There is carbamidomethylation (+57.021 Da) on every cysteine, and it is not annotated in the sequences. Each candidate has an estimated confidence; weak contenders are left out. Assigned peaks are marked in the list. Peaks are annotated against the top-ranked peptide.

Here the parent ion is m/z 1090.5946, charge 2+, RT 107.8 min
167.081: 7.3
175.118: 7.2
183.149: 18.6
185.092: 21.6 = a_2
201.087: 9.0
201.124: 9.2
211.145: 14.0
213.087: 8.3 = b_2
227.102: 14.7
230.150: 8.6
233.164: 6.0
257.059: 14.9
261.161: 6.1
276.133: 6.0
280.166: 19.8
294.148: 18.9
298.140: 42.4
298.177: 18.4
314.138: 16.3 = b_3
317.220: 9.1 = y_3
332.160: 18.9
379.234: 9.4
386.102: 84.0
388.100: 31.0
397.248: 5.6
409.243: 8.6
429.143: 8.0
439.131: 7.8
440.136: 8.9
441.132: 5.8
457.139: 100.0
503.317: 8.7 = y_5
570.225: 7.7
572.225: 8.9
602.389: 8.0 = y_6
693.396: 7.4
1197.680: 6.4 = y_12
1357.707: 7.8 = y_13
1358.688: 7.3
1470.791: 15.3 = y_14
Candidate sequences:
1. DPTPLSVLCGPDVQVVSVGIK: highly likely
Molecular formula: C96H162N24O31S | Precursor error: +8.6 ppm | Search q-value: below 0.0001 | Taxon: Felis catus | Order taken from the database: D1-P2, P4-V7, G10-V15, S17-V18, G19-K21

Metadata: Species sampled: Felis catus. Resource study building a PeptideAtlas of the domestic cat proteome from immortalized feline cell lines, several tissues and serum using DDA proteomics. Tissues come from a single healthy cat, acquired as technical replicate runs; the aim is identification coverage, not comparison between groups. The sample: material: brain tissue; health: healthy. The digestion used trypsin. The measurements used Q Exactive HF as the mass spectrometer and HCD for fragmentation.